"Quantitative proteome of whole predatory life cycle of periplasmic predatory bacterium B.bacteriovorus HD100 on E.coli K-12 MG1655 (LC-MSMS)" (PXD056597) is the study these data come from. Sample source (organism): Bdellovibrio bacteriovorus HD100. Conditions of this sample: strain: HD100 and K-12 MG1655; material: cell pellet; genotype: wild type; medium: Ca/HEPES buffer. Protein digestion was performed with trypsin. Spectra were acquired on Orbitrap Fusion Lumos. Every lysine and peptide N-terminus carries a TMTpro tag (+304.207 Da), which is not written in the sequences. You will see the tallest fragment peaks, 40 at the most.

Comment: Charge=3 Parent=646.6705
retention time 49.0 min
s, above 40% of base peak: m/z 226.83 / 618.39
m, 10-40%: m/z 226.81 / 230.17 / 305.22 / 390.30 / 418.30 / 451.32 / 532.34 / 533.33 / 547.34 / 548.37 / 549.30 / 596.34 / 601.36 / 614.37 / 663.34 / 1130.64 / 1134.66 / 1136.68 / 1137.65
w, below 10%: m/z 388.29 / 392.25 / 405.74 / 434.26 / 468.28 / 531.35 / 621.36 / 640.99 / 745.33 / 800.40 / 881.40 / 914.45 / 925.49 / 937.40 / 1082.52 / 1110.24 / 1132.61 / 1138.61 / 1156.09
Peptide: YQLTDVNHNISSSR
How sure: very likely, 90%
Formula: C76[13C]7H133N23[15N]2O28
Calculated monoisotopic mass: 1936.9927 Da
Mass error: -1.6 ppm
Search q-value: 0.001
Species: Bdellovibrio bacteriovorus
Observed mass: 1936.990 Da
Fragment ions: 663.34 y6, 305.22 whole tag, 596.34 b2, 549.30 y5, 800.40 y7, 914.45 y8, 640.99 precursor-NH3+++, 468.28 b1, 1138.61 b7, 925.49 b5